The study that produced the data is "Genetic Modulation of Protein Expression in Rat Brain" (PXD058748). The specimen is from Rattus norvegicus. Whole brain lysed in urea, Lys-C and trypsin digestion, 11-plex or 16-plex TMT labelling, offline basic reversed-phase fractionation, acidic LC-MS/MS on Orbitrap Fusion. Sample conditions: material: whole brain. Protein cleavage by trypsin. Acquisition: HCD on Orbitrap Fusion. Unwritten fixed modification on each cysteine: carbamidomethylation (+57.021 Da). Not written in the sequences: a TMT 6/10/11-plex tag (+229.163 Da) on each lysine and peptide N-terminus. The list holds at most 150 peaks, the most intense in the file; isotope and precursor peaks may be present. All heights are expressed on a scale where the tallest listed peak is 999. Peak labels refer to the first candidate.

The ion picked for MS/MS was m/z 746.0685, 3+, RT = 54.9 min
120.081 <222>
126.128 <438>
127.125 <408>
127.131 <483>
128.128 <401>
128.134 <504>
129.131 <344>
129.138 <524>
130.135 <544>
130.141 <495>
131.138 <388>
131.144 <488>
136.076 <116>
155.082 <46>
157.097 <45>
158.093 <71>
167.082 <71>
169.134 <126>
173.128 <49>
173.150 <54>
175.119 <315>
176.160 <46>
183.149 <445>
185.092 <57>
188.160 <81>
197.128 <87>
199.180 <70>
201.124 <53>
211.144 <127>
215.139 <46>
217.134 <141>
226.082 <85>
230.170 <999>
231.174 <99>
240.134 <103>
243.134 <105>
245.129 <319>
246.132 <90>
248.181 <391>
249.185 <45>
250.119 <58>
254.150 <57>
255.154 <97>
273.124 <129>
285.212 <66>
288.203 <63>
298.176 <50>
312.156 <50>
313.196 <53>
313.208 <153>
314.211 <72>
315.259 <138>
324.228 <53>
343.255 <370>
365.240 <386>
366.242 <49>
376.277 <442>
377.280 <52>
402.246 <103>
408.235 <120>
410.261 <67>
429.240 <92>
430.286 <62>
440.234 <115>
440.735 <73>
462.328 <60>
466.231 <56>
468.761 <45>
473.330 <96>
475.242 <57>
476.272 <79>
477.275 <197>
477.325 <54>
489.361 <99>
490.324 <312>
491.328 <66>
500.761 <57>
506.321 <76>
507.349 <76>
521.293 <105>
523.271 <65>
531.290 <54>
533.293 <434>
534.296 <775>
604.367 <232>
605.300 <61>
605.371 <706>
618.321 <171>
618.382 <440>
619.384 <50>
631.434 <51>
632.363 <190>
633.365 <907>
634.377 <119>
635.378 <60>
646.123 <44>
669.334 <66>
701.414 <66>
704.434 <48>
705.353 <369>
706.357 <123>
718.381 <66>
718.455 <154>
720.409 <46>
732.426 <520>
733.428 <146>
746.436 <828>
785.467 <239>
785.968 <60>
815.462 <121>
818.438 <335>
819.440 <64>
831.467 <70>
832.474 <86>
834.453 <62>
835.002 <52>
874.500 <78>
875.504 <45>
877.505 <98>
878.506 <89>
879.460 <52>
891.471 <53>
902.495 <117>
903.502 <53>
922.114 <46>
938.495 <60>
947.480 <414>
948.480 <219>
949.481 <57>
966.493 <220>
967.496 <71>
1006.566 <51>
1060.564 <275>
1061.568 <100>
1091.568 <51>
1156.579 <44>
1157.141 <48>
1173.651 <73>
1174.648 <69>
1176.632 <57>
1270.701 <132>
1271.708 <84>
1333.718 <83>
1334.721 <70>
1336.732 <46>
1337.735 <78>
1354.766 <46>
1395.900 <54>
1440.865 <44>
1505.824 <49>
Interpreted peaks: 175.119 = y(1) +R, 288.203 = y(2) +L, 402.246 = y(3) +N, 531.290 = y(4) +E, 618.321 = y(5) +S, 705.353 = y(6) +S, 818.438 = y(7) +L, 947.480 = y(8) +E, 1060.564 = y(9) +L, 1173.651 = y(10) +L, 1270.701 = y(11) +P, 343.255 = b(1) +I, 490.324 = b(2) +F, 618.382 = b(3) +Q, 732.426 = b(4) +N, 879.460 = b(5) +M[Oxidation], 966.493 = b(6) +S, 1176.632 = b(8) +PL, 158.093 = y(1)-NH3, 815.462 = b(5)-CH4SO, 902.495 = b(6)-CH4SO, 1354.766 = b(10)-CH4SO, 315.259 = a(1), 462.328 = a(2), 704.434 = a(4), 938.495 = a(6), 298.176 = internal SPL, 324.228 = internal PLL, 120.081 = Imm-F, 230.170 = intact tag, 126.128 = tag reporter, 127.125 = tag reporter, 127.131 = tag reporter, 128.128 = tag reporter, 128.134 = tag reporter, 129.131 = tag reporter, 129.138 = tag reporter, 130.135 = tag reporter, 130.141 = tag reporter, 131.138 = tag reporter, 131.144 = tag reporter, 231.174 = intact tag 13C, 491.328 = b(2) 13C, 619.384 = b(3) 13C, 706.357 = y(6) 13C, 733.428 = b(4) 13C, 819.440 = y(7) 13C, 903.502 = b(6)-CH4SO 13C, 948.480 = y(8) 13C, 949.481 = y(8) 13C2, 967.496 = b(6) 13C, 1061.568 = y(9) 13C, 1174.648 = y(10) 13C, 1271.708 = y(11) 13C
Best hit: IFQNM[Oxidation]SPLLELSSENLR
How sure: almost certain, 99%
Mods: oxidation on M5 | Precursor error: +2.9 ppm | Intensity explained: 50% | Cleavages seen: 16 of 16 | Measured neutral mass: 2235.184 Da | Stretches of unproven order: none